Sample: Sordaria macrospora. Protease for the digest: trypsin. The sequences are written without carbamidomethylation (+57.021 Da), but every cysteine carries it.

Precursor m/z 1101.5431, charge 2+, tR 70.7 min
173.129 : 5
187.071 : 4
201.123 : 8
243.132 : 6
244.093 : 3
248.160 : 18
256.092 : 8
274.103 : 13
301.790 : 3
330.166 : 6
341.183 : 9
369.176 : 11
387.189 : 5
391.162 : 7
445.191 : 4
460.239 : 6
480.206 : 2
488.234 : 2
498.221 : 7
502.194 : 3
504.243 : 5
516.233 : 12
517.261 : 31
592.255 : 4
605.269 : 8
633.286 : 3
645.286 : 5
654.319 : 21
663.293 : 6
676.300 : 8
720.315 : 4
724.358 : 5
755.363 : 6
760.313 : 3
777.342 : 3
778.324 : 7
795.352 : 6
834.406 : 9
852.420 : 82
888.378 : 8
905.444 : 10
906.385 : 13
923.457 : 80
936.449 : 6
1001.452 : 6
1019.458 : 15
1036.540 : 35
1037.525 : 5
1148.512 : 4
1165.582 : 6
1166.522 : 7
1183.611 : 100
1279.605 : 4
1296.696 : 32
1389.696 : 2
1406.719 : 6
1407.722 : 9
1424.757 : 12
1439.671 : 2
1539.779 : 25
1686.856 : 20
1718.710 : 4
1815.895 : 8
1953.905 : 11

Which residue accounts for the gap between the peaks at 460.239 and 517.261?
Gap 57.022: glycine (G), residue mass 57.021.

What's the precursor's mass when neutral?
The calculation (m/z − 1.00728) × 2 returns 2201.072 Da.

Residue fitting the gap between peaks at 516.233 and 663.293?
A difference of 147.060 is observed; it matches phenylalanine (F), residue mass 147.068.

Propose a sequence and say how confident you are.
ADSLEFDQIFIAPTHGPDTK
Certainty: 0.99
Competing matches: none close

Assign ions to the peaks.
173.129  SL-CO internal
187.071  b2
201.123  SL internal
243.132  LE internal
244.093  DQ internal
248.160  y2
256.092  b3-H2O
274.103  b3
330.166  SLE internal
369.176  b4-H2O
387.189  b4
391.162  FDQ internal
445.191  DSLE internal
460.239  y4
488.234  a5
498.221  b5-H2O
504.243  FDQI internal
516.233  b5
517.261  y5
605.269  PTHGPD internal
645.286  b6-H2O
654.319  y6
663.293  b6
755.363  y7
760.313  b7-H2O
778.324  b7
834.406  y8-H2O
852.420  y8
888.378  b8-H2O
905.444  y9-H2O
906.385  b8
923.457  y9
1001.452  b9-H2O
1019.458  b9
1036.540  y10
1148.512  b10-H2O
1166.522  b10
1183.611  y11
1279.605  b11
1296.696  y12
1407.722  y13-NH3
1424.757  y13
1539.779  y14
1686.856  y15
1815.895  y16

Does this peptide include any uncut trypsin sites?
The peptide contains none.

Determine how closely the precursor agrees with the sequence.
By calculation the m/z is 1101.5393, which means an error of +3.4 ppm.

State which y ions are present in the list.
y2, y4, y5, y6, y7, y8, y9, y10, y11, y12, y13, y14, y15 and y16.

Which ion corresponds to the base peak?
The ion at m/z 1183.611 is y11, corresponding to the last 11 residues (FIAPTHGPDTK), charge 1+.